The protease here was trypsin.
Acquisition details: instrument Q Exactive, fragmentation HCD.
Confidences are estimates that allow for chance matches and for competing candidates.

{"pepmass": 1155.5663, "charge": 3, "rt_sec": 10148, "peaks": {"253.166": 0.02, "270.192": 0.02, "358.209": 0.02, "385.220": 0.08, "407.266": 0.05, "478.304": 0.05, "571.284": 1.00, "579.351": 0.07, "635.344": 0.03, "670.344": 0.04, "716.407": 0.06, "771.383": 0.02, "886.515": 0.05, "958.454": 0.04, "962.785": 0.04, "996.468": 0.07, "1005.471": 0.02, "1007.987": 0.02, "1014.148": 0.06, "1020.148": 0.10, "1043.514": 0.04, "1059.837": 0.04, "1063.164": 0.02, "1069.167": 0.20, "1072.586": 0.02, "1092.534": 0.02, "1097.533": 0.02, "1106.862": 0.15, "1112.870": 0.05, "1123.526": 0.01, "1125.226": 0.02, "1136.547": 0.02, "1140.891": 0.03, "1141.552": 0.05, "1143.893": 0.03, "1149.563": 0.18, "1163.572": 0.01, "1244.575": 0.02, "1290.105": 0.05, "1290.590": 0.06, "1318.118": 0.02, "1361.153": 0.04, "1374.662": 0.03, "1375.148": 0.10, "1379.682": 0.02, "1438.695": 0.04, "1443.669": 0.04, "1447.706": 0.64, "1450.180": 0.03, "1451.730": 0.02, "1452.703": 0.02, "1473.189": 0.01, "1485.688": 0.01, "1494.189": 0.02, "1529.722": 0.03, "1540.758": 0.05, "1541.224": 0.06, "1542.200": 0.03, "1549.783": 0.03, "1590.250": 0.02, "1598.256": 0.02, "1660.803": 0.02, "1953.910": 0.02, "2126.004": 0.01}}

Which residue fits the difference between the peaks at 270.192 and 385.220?
The two peaks differ by 115.028; this matches aspartate (D), residue mass 115.027.

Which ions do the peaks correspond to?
{"y3 +FLK": 407.266, "y4 +A": 478.304, "y5 +T": 579.351, "y6 +H": 716.407, "y8 +GI": 886.515, "y10 +GE": 1072.586, "y12 +C(cam)F": 1379.682, "y14 +VA": 1549.783, "y20": 2126.004, "y26^2": 1447.706, "y29^2 +DAD": 1598.256, "b2 +LR": 270.192, "b3 +D": 385.220, "b5 +AD": 571.284, "b11^2": 670.344, "b13^2 +MA": 771.383, "b17^2": 958.454, "b18^2 +V": 1007.987, "b19^2 +A": 1043.514, "b20^2 +C(cam)": 1123.526, "b23^2 +FGE": 1290.105, "b25^2 +GI": 1375.148, "b26^2 +H": 1443.669, "b27^2 +T": 1494.189, "b28^2 +A": 1529.722, "y15-H2O": 1660.803, "y26-H2O^2": 1438.695, "b2-NH3": 253.166, "b12-H2O": 1452.703, "b27-NH3^2": 1485.688, "precursor-H2O^3": 1149.563}

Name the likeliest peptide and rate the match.
- LRDADPILRC(cam)EMASTGEVAC(cam)FGEGIHTAFLK 0.99